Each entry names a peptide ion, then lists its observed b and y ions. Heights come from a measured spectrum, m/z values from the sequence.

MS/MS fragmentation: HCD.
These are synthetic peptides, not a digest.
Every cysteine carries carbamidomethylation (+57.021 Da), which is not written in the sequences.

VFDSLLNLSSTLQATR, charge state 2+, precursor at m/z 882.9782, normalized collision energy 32
175.119 / 10% <y1>,
247.144 / 19% <b2>,
276.167 / 9% <y2>,
347.204 / 16% <y3>,
362.171 / 19% <b3>,
449.203 / 16% <b4>,
475.262 / 17% <y4>,
562.287 / 12% <b5>,
588.346 / 11% <y5>,
675.371 / 5% <b6>,
689.394 / 12% <y6>,
776.426 / 34% <y7>,
789.414 / 3% <b7>,
863.458 / 100% <y8>,
902.498 / 5% <b8>,
976.542 / 41% <y9>,
1090.585 / 87% <y10>,
1203.669 / 62% <y11>,
1316.753 / 10% <y12>,
1403.785 / 9% <y13>,
1518.812 / 11% <y14>

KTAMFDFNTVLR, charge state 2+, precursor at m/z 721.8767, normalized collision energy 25
175.119 / 25% <y1>,
230.150 / 25% <b2>,
432.228 / 25% <b4>,
579.296 / 25% <b5>,
694.323 / 38% <b6>,
749.430 / 50% <y6>,
864.457 / 63% <y7>,
1011.526 / 88% <y8>,
1142.566 / 38% <y9>,
1213.603 / 100% <y10>,
1314.651 / 88% <y11>

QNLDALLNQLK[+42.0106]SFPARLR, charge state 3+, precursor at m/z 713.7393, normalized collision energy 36
175.119 / 25% <y1>,
243.109 / 32% <b2>,
356.193 / 18% <b3>,
508.804 / 5% <y8++>,
612.394 / 8% <y5>,
629.375 / 15% <y10++>,
686.396 / 53% <y11++>,
742.938 / 100% <y12++>,
799.480 / 78% <y13++>,
834.999 / 100% <y14++>,
846.494 / 7% <y7>,
892.513 / 85% <y15++>,
949.055 / 52% <y16++>,
1006.076 / 21% <y17++>,
1016.600 / 7% <y8>

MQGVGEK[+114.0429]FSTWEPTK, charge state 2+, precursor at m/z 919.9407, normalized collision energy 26
147.113 / 12% <y1>,
260.106 / 49% <b2>,
317.128 / 46% <b3>,
345.213 / 97% <y3>,
416.196 / 26% <b4>,
474.256 / 24% <y4>,
660.335 / 14% <y5>,
712.346 / 11% <y11++>,
761.383 / 21% <y6>,
761.880 / 23% <y12++>,
790.391 / 93% <y13++>,
844.398 / 19% <b7>,
848.415 / 38% <y7>,
854.420 / 22% <y14++>,
991.467 / 14% <b8>,
995.483 / 58% <y8>,
1237.621 / 35% <y9>,
1365.626 / 8% <b11>,
1366.664 / 19% <y10>,
1423.685 / 100% <y11>,
1494.668 / 29% <b12>,
1522.754 / 12% <y12>,
1579.775 / 47% <y13>

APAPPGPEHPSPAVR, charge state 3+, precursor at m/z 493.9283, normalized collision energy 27
169.097 / 26% <b2>,
175.119 / 2% <y1>,
240.134 / 13% <b3>,
313.685 / 12% <y6++>,
337.187 / 3% <b4>,
382.214 / 3% <y7++>,
427.711 / 2% <b9++>,
442.277 / 8% <y4>,
495.262 / 3% <y9++>,
523.773 / 6% <y10++>,
529.309 / 2% <y5>,
572.299 / 50% <y11++>,
620.825 / 100% <y12++>,
626.362 / 14% <y6>,
656.344 / 36% <y13++>,
704.870 / 3% <y14++>,
717.357 / 1% <b8>,
763.421 / 2% <y7>,
854.416 / 3% <b9>,
1143.591 / 3% <y11>

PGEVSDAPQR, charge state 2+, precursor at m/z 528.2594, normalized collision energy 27
155.081 / 24% <b2>,
175.119 / 5% <y1>,
284.124 / 61% <b3>,
303.178 / 2% <y2>,
383.193 / 41% <b4>,
400.230 / 23% <y3>,
470.225 / 7% <b5>,
471.267 / 52% <y4>,
585.251 / 20% <b6>,
586.294 / 24% <y5>,
656.289 / 6% <b7>,
673.326 / 100% <y6>,
772.395 / 45% <y7>,
881.400 / 2% <b9>,
901.437 / 25% <y8>,
958.459 / 55% <y9>

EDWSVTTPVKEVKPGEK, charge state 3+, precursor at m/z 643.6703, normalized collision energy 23
147.113 / 4% <y1>,
245.077 / 13% <b2>,
329.200 / 2% <y6++>,
430.230 / 6% <y4>,
431.156 / 6% <b3>,
457.769 / 3% <y8++>,
507.303 / 1% <y9++>,
518.188 / 4% <b4>,
555.830 / 18% <y10++>,
558.325 / 2% <y5>,
606.353 / 18% <y11++>,
656.877 / 100% <y12++>,
706.411 / 53% <y13++>,
749.927 / 95% <y14++>,
786.436 / 3% <y7>,
842.967 / 42% <y15++>,
891.949 / 2% <b16++>,
900.481 / 5% <y16++>,
1110.652 / 2% <y10>

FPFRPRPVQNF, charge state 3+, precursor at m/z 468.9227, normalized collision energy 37
166.086 / 100% <y1>,
245.128 / 19% <b2>,
280.129 / 4% <y2>,
392.197 / 2% <b3>,
401.230 / 32% <b6++>,
449.756 / 7% <b7++>,
499.290 / 46% <b8++>,
507.286 / 7% <y8++>,
548.298 / 19% <b4>,
563.319 / 60% <b9++>,
580.820 / 19% <y9++>,
604.309 / 7% <y5>,
620.341 / 60% <b10++>,
629.346 / 72% <y10++>,
760.410 / 4% <y6>,
801.452 / 4% <b6>,
857.463 / 12% <y7>,
997.573 / 4% <b8>

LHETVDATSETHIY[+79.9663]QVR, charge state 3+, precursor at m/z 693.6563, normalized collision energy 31
175.119 / 19% <y1>,
251.150 / 100% <b2>,
380.193 / 25% <b3>,
402.246 / 4% <y3>,
448.213 / 7% <y6++>,
498.737 / 18% <y7++>,
606.774 / 6% <y9++>,
645.276 / 22% <y4>,
657.298 / 13% <y10++>,
661.305 / 7% <b12++>,
692.816 / 29% <y11++>,
750.330 / 29% <y12++>,
758.360 / 24% <y5>,
799.864 / 15% <y13++>,
850.388 / 36% <y14++>,
895.419 / 23% <y6>,
914.909 / 58% <y15++>,
996.466 / 18% <y7>,
1212.541 / 16% <y9>